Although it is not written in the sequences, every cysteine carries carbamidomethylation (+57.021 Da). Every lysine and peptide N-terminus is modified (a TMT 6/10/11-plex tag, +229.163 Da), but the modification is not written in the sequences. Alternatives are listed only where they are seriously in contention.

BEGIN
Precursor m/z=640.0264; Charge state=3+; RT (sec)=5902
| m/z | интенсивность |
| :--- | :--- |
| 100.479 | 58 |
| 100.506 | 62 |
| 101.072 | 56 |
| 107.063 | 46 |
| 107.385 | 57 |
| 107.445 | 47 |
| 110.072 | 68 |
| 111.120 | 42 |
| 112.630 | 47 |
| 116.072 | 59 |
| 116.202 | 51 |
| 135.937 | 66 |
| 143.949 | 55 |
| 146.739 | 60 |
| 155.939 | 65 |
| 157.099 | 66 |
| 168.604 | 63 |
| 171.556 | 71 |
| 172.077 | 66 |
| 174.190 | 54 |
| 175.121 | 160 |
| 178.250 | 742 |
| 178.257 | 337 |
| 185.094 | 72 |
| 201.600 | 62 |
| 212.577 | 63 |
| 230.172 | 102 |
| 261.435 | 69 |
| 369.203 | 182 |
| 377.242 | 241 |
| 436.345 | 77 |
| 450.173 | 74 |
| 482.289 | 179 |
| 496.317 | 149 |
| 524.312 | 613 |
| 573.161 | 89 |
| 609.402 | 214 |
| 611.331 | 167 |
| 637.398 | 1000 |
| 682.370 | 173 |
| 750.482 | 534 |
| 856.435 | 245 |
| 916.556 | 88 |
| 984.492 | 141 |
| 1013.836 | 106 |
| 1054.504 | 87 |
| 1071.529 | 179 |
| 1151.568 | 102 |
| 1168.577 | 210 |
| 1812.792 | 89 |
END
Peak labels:
y1+	175.121
y3+	369.203
y4+	482.289
y5+	611.331
y6+	682.370
y8+	856.435
y9+	984.492
y10+	1071.529
y11+	1168.577
b1+	377.242
b2+	524.312
b3+	637.398
b4+	750.482
y10-NH3+	1054.504
b6-H2O+	916.556
a2+	496.317
a3+	609.402
PS-CO internal	157.099
PS internal	185.094
imm Q	101.072
imm H	110.072
cleaved tag	230.172
Peptide candidates:
* FFLIPSQSSAEIGHR (0.75)
* none of these (0.25)
Measured neutral mass: 1917.057 Da

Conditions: The sample is from Desulfitobacterium hafniense DCB-2. The sample: strain: DCB-2; material: cells; extract: OFF-Gel peptide fraction; fraction: 10. The protein sample was treated with trypsin for digestion. Mass spectrometer Orbitrap Fusion Lumos, fragmentation HCD.